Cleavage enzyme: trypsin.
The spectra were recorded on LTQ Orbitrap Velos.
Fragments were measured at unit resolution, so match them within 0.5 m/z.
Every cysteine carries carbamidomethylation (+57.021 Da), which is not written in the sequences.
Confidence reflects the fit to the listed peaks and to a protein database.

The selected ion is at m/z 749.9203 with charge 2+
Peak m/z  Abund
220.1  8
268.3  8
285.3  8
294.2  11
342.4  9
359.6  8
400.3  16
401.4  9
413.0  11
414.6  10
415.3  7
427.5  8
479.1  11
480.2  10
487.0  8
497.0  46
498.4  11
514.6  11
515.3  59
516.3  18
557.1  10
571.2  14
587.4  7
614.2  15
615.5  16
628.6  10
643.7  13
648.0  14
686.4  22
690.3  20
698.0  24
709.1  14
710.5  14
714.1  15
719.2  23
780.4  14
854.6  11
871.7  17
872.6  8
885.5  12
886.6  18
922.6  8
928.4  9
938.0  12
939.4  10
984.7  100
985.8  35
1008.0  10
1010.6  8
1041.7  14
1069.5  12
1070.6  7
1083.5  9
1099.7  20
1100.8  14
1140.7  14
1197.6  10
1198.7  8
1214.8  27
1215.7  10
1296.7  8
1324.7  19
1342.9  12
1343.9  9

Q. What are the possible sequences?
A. KRDDLQEAIAALR
ID confidence: 99%

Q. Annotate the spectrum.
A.
b2-17 268.3
b2 285.3
y3 359.6
b3 400.3
y8-18^2 427.5
b8^2 479.1
b4-17 498.4
b4 515.3
b4 13C 516.3
b5 628.6
y8-17 854.6
y8 871.7
y8 13C 872.6
b7 885.5
y9 984.7
y9 13C 985.8
b9 1069.5
b9 13C 1070.6
y10 1099.7
y10 13C 1100.8
b10 1140.7
y11 1214.8
y11 13C 1215.7
b12 1324.7

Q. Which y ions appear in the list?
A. y3, y8, y9, y10 and y11.